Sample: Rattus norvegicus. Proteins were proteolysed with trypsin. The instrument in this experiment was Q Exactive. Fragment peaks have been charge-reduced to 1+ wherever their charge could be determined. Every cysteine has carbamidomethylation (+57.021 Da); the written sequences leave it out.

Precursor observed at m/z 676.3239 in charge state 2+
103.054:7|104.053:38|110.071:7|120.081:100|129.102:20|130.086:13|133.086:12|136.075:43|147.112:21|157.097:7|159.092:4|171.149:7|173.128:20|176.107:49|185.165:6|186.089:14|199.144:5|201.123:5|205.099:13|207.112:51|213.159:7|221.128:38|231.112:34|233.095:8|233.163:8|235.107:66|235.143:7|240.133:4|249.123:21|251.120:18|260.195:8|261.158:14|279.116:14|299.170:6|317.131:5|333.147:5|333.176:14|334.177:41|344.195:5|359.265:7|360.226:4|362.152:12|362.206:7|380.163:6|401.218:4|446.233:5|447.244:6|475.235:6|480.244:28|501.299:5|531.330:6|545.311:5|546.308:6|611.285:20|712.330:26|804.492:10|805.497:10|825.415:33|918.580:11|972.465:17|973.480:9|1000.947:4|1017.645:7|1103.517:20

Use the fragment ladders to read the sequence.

The precursor's neutral mass is 1350.633 Da, given m/z 676.3239 and charge 2+.

y ladder from the C-terminus, baseline water + proton = 19.018:
y1 147.112: +128.094 = K
y ion 333.176: +186.064 = a gap consistent with W, or A + D, or E + G
y ion 480.244: +147.068 = F
y ion 611.285: +131.041 = M
y ion 712.330: +101.045 = T
y ion 825.415: +113.085 = L/I
y ion 1103.517: +278.102 = a gap consistent with D + Y, or F + M
Mass difference, last y ion to MH+: 248.12 = a gap consistent with F + T

b series | from N-terminus | start H+ (1.007):
b2 249.123: +248.116 = a gap consistent with F + T
b3 380.163: +131.040 = M

Across the two ladders, b 380.163 to the complement of y 825.415: 147.07 = F

From these steps alone: {248.116}MFLTMF{186.064}K. L = Leu or Ile.

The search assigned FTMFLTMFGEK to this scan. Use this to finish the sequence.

FT weighs 248.116, for the gap of 248.116.
GE weighs 186.064, for the gap of 186.064.
The peptide's calculated mass is 1350.635 Da.

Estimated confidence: 0.99
Fragment ions: 120.081 = imm. F | 104.053 = imm. M | 221.128 = a2 | 231.112 = b2-H2O | 825.415 = y7 | 480.244 = y4 | 712.330 = y6 | 249.123 = b2 | 147.112 = y1 | 611.285 = y5 | 1103.517 = y9 | 129.102 = y1-H2O | 251.120 = internal MF-CO | 333.176 = y3 | 279.116 = internal MF | 261.158 = internal FL | 130.086 = y1-NH3 | 205.099 = internal FG | 362.152 = b3-H2O | 233.163 = internal FL-CO | 233.095 = internal TM | 362.206 = internal FLT | 380.163 = b3 | 344.195 = internal FLT-H2O